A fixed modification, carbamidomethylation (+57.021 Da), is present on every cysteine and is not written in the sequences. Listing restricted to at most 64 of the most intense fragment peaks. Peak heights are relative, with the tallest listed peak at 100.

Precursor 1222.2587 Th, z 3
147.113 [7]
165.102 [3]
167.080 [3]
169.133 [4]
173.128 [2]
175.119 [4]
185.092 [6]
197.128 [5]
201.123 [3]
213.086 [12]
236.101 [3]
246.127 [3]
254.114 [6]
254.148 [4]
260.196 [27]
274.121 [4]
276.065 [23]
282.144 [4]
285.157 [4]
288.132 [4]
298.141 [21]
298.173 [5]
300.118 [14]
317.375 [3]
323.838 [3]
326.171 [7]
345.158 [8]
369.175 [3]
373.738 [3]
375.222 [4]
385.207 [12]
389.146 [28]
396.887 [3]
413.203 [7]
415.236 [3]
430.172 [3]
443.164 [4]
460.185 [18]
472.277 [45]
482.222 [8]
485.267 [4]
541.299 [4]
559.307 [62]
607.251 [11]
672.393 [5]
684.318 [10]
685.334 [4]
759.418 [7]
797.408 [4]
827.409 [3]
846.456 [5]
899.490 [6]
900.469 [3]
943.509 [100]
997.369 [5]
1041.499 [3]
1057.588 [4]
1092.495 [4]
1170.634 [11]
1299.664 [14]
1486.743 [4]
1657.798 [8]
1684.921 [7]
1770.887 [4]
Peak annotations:
* 943.509 = y9
* 559.307 = y5
* 472.277 = y4
* 389.146 = b3
* 260.196 = y2
* 276.065 = b2
* 460.185 = b4
* 1299.664 = y12
* 300.118 = internal SPD
* 385.207 = internal LPSS
* 213.086 = internal PD
* 1170.634 = y11
* 607.251 = b5
* 345.158 = internal CLA
* 413.203 = internal ISPD
* 147.113 = y1
* 326.171 = internal EPV
* 759.418 = y7
* 185.092 = internal PS
* 197.128 = internal PV
* 997.369 = b8
* 846.456 = y8
* 298.173 = internal LPS
* 672.393 = y6
* 375.222 = y3
* 274.121 = internal CL
* 541.299 = y5-H2O
* 169.133 = internal PV-CO
* 285.157 = internal ANV
* 415.236 = internal PVFA
* 430.172 = internal NWE
* 167.080 = internal PS-H2O
* 246.127 = internal CL-CO
* 201.123 = internal SL
* 173.128 = internal SL-CO
Best match: DCLAFCTEPVFASLANVLGNWENLPSSISPDIK
Certainty: 99%
Not ruled out: n/a
Mods: only the fixed ones
Molecular formula: C163H250N40O52S2
Calculated monoisotopic mass: 3663.7589 Da
Error: -1.3 ppm
Matched intensity: 77%
Bonds covered: 16 of 32
Neutral mass: 3663.754 Da

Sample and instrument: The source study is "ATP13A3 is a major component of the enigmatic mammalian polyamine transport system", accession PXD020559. Sample species: Cricetulus griseus. Sample details: strain: CHO cells; material: cells; extract: membrane fraction. enzyme=trypsin. Recorded on Q Exactive HF. Fragments with a clear isotope pattern were recalculated as singly charged ions.